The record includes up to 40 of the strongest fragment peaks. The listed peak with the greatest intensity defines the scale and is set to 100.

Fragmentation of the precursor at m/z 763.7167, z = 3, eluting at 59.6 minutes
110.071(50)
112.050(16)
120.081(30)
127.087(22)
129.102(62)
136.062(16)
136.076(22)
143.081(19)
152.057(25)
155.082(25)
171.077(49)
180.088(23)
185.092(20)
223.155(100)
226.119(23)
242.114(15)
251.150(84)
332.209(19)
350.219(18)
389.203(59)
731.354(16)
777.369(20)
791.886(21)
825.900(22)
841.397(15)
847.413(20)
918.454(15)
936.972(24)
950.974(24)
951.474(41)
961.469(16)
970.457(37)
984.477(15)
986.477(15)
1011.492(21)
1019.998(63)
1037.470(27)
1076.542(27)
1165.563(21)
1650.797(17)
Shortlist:
- HIVLEDGTKMKGYSFGHPSSV	90%
Formula: C102H157N27O31S
Theoretical neutral mass: 2288.1260 Da
Precursor mass error: +1.0 ppm
Matched intensity: 58%
Cleavages seen: 7 of 20
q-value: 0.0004
Precursor neutral mass: 2288.128 Da
Explained peaks:
389.203 y4
1037.470 y10
1165.563 y11
791.886 y15++
970.457 y18++
1019.998 y19++
1076.542 y20++
251.150 b2
350.219 b3
950.974 b17++
1011.492 y19-NH3++
332.209 b3-H2O
223.155 a2
185.092 int(PS)
110.071 imm H
120.081 imm F
136.076 imm Y
951.474 b17++ isotope

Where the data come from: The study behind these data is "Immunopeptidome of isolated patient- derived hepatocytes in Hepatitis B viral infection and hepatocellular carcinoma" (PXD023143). This sample is of Homo sapiens origin. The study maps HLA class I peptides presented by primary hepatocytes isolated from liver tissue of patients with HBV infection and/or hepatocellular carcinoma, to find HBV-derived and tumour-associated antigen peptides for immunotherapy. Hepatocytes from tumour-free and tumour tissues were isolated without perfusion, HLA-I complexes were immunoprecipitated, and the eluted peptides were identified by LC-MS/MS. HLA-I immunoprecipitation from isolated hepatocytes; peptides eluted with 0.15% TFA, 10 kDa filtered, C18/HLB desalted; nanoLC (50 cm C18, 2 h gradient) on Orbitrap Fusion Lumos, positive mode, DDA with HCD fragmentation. The sample: extract: HLA-I bound peptides (immunoprecipitation). Note that the peptides were measured with no protease digestion. For these measurements the instrument was Orbitrap Fusion Lumos and fragmentation was done by HCD.